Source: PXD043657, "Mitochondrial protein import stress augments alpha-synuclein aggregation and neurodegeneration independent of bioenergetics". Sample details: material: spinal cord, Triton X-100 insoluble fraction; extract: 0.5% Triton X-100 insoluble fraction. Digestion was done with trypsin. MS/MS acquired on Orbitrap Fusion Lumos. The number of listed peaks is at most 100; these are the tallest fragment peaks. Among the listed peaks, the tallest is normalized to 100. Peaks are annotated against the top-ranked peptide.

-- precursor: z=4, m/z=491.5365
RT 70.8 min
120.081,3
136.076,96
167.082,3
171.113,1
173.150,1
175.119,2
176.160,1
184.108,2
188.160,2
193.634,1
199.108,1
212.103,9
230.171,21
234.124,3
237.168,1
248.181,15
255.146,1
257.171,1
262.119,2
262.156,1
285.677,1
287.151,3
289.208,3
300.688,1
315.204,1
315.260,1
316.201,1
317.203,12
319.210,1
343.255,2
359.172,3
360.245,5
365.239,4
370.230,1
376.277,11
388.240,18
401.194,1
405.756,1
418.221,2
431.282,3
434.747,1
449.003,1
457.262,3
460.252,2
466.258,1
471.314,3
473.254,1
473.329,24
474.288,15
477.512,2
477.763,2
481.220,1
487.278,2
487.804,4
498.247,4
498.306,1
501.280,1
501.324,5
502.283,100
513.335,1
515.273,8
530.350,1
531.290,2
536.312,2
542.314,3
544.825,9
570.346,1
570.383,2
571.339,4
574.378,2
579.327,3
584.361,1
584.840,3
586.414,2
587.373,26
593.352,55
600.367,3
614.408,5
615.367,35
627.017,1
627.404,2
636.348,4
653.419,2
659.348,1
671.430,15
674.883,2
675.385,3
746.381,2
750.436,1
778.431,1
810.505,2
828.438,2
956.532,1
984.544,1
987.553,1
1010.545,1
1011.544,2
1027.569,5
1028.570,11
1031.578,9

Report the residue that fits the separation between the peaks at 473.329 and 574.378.
Between the peaks lies a gap of 101.049, matching threonine (T), for which the residue mass is 101.048.

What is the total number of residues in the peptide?
13 amino acid residues.

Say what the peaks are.
| m/z | ion |
|---|---|
| 376.28 | y(1) +K[TMT6plex] |
| 473.33 | y(2) +P |
| 237.17 | y(2)^2 |
| 574.38 | y(3) +T |
| 671.43 | y(4) +P |
| 487.80 | y(6)^2 +FR |
| 544.83 | y(7)^2 +N |
| 593.35 | y(8)^2 +P |
| 674.88 | y(9)^2 +Y |
| 317.20 | b(1) +[TMT6plex]-S |
| 388.24 | b(2) +A |
| 502.28 | b(3) +N |
| 615.37 | b(4) +I |
| 778.43 | b(5) +Y |
| 653.42 | y(4)-H2O |
| 810.51 | y(5)-NH3 |
| 405.76 | y(5)-NH3^2 |
| 536.31 | y(7)-NH3^2 |
| 584.84 | y(8)-NH3^2 |
| 370.23 | b(2)-H2O |
| 289.21 | a(1) |
| 360.25 | a(2) |
| 474.29 | a(3) |
| 587.37 | a(4) |
| 750.44 | a(5) |
| 487.28 | precursor-NH3^4 |
| 171.11 | internal PT-CO |
| 184.11 | internal PN-CO |
| 199.11 | internal PT |
| 212.10 | internal PN |
| 234.12 | internal NF-CO |
| 262.12 | internal NF |
| 359.17 | internal PNF |
| 418.22 | internal NFR |
| 515.27 | internal PNFR |
| 120.08 | imm(F) |
| 136.08 | imm(Y) |
| 230.17 | whole tag |
| 675.39 | y(9)^2 isotope |

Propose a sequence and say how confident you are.
[TMT6plex]-SANIYPNFRPTPK[TMT6plex]
ID confidence: firm, 99%
Probably mixed in: [TMT6plex]-TLGIISQASTPR (3+, m/z 491.63): y(1) 175.12, y(4) 460.25, b(3) 501.32, y(5) 531.29, b(4) 614.41, y(6) 659.35, y(7) 746.38